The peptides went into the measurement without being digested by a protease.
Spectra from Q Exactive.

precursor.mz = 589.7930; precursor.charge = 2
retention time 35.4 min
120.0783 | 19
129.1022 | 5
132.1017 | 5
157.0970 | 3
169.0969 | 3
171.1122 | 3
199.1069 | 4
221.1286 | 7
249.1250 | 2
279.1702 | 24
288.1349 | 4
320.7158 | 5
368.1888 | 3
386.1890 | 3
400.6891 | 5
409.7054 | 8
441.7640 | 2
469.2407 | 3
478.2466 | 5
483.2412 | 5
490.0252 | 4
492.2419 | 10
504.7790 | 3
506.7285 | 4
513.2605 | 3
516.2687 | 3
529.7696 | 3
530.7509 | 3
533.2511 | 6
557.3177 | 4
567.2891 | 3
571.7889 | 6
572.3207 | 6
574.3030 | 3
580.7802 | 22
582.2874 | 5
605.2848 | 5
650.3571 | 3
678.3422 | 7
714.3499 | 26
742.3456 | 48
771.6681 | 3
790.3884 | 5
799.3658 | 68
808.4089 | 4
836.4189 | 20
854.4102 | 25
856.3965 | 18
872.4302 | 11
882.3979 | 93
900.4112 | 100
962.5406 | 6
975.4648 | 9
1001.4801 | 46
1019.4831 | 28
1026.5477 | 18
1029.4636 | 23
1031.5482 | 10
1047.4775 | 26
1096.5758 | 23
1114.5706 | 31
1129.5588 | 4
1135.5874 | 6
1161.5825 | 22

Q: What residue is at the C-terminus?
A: Leucine or isoleucine (L/I).

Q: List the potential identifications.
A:
- M(+15.99)PRFGHGTFL (99%)

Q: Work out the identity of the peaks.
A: 120.08 F immonium, 132.10 y1+, 221.13 int TF-CO, 249.13 int TF, 279.17 y2+, 516.27 y9++, 574.30 y5+, 580.78 prec-H2O++, 605.28 b5+, 678.34 b6-CH4SO+, 714.35 a6+, 742.35 b6+, 799.37 b7+, 836.42 b8-CH4SO+, 882.40 b8-H2O+, 900.41 b8+, 1019.48 a9+, 1029.46 b9-H2O+, 1031.55 y9+, 1047.48 b9+

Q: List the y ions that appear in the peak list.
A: y1, y2, y5 and y9.